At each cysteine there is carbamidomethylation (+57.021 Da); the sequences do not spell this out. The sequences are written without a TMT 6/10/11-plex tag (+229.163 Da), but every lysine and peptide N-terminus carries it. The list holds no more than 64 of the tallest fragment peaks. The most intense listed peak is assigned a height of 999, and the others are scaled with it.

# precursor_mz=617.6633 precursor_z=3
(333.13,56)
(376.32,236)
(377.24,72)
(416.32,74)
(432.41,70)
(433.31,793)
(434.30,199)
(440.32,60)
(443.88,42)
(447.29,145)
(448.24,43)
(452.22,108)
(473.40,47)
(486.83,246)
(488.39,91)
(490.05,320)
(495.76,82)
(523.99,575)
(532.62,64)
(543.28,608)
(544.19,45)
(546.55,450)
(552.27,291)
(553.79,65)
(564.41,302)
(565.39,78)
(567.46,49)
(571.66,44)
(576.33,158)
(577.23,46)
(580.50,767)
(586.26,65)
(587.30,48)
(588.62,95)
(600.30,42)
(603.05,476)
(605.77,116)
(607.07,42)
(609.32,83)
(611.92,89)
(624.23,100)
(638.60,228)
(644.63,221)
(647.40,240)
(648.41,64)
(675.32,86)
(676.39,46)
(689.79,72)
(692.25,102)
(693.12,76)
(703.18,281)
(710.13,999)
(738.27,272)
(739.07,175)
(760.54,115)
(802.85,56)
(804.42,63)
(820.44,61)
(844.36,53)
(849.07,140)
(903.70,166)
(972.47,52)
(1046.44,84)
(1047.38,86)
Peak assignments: y1 376.32 | y2 433.31 | y3 564.41 | y4 692.25 | b4 586.26 | b6 844.36 | b7++ 488.39 | b8 1046.44 | b8++ 523.99 | b9++ 580.50 | b10++ 644.63 | b11++ 710.13 | b12++ 738.27 | y2-NH3 416.32 | y4-NH3 675.32 | precursor-H2O+++ 611.92 | y1 isotope 377.24 | y2 isotope 434.30 | y3 isotope 565.39 | y4-NH3 isotope 676.39
Peptide call: AAVDEEMALQMGK
Certainty: fairly confident
Molecular formula: C73[13C]8H137N17[15N]2O25S2 | Calculated mass: 1849.9684 Da | Precursor error: -0.2 ppm | From protein: Pre-mRNA-splicing factor CWC26 (PAPYR_2436, A0ABQ8UUZ6) | Protein's organism: Paratrimastix pyriformis | Stretches of unproven order: A1-D4

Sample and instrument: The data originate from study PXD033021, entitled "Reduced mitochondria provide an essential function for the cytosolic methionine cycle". The sample is from Paratrimastix pyriformis. Sample details: material: cells; tmt channels: differential centrifugation subcellular fractions (LOPIT). Enzyme: trypsin. Instrument: Orbitrap Fusion; fragmentation: CID. The fragment scans are low resolution (about ±0.5 m/z).